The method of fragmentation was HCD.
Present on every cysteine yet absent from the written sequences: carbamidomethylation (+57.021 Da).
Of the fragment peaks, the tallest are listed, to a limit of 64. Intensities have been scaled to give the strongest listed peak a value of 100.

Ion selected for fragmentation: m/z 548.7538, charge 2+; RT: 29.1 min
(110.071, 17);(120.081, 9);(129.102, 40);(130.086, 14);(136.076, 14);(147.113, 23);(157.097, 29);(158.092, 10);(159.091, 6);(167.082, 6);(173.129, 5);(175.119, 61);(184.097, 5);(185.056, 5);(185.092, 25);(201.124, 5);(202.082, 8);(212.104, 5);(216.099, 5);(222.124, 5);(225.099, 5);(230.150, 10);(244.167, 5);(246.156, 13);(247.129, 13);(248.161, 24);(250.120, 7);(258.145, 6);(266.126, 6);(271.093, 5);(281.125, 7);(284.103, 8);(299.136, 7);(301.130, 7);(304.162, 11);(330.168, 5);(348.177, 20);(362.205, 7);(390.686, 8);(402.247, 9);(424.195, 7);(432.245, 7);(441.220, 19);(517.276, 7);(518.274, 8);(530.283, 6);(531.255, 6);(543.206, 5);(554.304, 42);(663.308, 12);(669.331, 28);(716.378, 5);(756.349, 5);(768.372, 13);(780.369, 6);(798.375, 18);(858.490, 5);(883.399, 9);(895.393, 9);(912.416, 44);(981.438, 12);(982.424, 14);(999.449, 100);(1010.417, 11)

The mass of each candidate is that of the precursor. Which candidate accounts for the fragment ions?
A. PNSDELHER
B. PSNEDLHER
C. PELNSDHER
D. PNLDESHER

The answer is B. Matching b and y ions: 9 for A, 11 for B, 4 for C and 5 for D.

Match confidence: very strong, 99%
What each peak is:
m/z 110.07: immonium H
m/z 157.10: a_2
m/z 158.09: y_1-NH3
m/z 167.08: b_2-H2O
m/z 175.12: y_1
m/z 185.09: b_2
m/z 202.08: SN internal
m/z 281.13: b_3-H2O
m/z 299.14: b_3
m/z 304.16: y_2
m/z 390.69: y_6-H2O 2+
m/z 424.20: y_3-NH3
m/z 441.22: y_3
m/z 543.21: b_5
m/z 554.30: y_4
m/z 669.33: y_5
m/z 780.37: y_6-H2O
m/z 798.38: y_6
m/z 895.39: y_7-NH3
m/z 912.42: y_7
m/z 981.44: y_8-H2O
m/z 982.42: y_8-NH3
m/z 999.45: y_8